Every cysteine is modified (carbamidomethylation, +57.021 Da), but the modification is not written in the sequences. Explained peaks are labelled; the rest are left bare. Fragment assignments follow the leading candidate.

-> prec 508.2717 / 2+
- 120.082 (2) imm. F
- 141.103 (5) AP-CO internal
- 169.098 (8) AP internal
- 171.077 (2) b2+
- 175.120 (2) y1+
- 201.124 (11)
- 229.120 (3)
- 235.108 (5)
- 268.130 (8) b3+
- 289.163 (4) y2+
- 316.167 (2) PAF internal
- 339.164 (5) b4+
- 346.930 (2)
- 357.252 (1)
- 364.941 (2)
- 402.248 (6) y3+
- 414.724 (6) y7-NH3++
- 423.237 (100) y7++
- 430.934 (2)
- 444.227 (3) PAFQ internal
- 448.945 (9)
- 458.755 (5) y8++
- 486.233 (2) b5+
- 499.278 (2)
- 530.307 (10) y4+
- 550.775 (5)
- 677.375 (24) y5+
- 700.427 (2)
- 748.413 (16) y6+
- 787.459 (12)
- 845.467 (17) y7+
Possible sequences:
1. (+42.01)-GAPAFQLNR (confidence 99%)
Elemental formula: C45H70N14O13
Calculated mass: 1014.5247 Da
Precursor error: +4.1 ppm
Bond coverage: 8 of 8
Source protein: PILR alpha-associated neural protein (PIANP, Q8IYJ0)

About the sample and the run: The origin of the sample is Homo sapiens. The protein sample was treated with trypsin for digestion. Fragmented using HCD.